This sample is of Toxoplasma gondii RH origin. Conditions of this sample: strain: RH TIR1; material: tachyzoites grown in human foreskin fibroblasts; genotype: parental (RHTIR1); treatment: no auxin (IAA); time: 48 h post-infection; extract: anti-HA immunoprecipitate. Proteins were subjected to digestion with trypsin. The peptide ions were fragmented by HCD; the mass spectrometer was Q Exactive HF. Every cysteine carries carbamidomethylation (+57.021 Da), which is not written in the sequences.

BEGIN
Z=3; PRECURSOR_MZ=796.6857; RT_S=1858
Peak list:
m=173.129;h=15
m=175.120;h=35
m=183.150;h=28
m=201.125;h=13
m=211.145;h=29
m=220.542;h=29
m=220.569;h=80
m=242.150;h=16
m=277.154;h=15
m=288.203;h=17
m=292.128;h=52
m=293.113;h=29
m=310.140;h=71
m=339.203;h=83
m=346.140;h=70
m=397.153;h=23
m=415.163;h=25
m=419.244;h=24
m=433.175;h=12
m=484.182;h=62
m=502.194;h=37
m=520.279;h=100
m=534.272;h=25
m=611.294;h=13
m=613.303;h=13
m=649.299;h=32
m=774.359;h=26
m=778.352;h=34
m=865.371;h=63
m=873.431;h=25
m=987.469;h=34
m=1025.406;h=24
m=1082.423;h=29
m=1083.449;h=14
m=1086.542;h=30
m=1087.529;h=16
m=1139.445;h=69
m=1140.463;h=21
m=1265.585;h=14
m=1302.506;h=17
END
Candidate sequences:
#1 VTSWHYVGGVYGGCSEDDMLR [confident]
Chemical formula: C103H150N28O34S2
Bond coverage: 16 of 20
Organism: Toxoplasma gondii
Measured neutral mass: 2387.035 Da
Peak annotations: 173.13 [a2], 175.12 [y1], 201.13 [b2], 288.20 [y2], 419.24 [y3], 534.27 [y4], 611.29 [b5], 649.30 [y5], 774.36 [b6], 778.35 [y6], 865.37 [y7], 873.43 [b7], 987.47 [b9], 1025.41 [y8], 1082.42 [y9], 1086.54 [b10], 1139.45 [y10], 1302.51 [y11]